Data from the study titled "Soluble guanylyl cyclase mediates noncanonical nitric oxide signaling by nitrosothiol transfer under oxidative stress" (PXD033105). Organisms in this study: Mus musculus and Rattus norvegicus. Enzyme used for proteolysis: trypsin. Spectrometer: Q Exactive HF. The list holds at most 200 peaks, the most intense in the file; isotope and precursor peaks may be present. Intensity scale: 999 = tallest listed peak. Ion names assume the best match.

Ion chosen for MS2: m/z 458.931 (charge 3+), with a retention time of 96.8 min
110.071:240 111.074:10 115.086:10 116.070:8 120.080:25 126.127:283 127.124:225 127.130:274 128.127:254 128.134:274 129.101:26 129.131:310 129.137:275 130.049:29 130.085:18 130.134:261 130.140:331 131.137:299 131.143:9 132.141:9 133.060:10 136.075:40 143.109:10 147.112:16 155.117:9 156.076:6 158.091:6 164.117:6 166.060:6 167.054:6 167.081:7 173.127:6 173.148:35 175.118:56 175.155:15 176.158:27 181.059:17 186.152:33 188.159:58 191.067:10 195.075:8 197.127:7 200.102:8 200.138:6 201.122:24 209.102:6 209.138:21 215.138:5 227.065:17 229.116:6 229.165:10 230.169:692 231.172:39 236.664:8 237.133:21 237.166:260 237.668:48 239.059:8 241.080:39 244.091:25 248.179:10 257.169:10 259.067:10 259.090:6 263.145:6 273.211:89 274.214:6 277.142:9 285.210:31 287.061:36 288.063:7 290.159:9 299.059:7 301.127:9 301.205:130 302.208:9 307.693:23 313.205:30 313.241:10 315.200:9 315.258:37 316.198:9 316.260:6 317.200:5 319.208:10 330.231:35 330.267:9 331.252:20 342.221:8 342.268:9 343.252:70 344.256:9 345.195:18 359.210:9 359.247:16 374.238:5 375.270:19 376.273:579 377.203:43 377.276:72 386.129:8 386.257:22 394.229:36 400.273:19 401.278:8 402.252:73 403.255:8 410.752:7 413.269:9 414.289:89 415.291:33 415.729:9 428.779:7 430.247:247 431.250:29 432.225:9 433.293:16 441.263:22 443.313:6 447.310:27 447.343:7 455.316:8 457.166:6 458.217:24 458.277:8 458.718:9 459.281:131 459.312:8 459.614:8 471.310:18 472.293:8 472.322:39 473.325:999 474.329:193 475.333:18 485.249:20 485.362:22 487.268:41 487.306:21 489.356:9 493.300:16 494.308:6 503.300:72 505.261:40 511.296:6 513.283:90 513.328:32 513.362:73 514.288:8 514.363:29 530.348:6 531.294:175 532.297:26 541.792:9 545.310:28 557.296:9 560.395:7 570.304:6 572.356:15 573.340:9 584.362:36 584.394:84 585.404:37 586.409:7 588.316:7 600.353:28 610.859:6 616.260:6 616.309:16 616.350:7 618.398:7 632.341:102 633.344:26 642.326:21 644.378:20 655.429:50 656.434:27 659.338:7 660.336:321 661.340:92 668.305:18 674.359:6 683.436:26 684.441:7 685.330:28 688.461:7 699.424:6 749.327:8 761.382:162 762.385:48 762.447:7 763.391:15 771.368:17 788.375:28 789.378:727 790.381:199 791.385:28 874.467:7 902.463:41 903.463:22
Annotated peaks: y1 +K(+229.16) (376.273) | y2 +P (473.325) | y2++ (237.166) | b1 +(+229.16)-A (301.205) | b2 +E (430.247) | b3 +T (531.294) | b4 +E (660.336) | b5 +E (789.378) | b6 +I (902.463) | y1-NH3 (359.247) | y2-H2O (455.316) | b3-H2O (513.283) | b4-H2O (642.326) | b5-H2O (771.368) | a1 (273.211) | a2 (402.252) | a3 (503.300) | a4 (632.341) | a5 (761.382) | a6 (874.467) | internal EE-H2O (241.080) | internal EE (259.090) | cleaved tag (230.169) | reporter ion (126.127) | reporter ion (127.124) | reporter ion (127.130) | reporter ion (128.127) | reporter ion (128.134) | reporter ion (129.131) | reporter ion (129.137) | reporter ion (130.134) | reporter ion (130.140) | reporter ion (131.137) | reporter ion (131.143) | reporter ion M+1 (132.141) | cleaved tag M+1 (231.172) | y2++ M+1 (237.668) | a1 M+1 (274.214) | b1 M+1 (302.208) | y1 M+1 (377.276) | a2 M+1 (403.255) | b2 M+1 (431.250) | y2 M+1 (474.329) | y2 M+2 (475.333) | b3-H2O M+1 (514.288) | b3 M+1 (532.297) | a4 M+1 (633.344) | b4 M+1 (661.340) | a5 M+1 (762.385) | a5 M+2 (763.391) | b5 M+1 (790.381) | b5 M+2 (791.385) | b6 M+1 (903.463)
Putative IDs:
1. (+229.16)-AETEEIPK(+229.16) (0.99)
Molecular formula: C55[13C]8H105N11[15N]2O20
Matched intensity: 74%
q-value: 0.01
Observed mass: 1373.771 Da
Order not fixed by the main ion series: none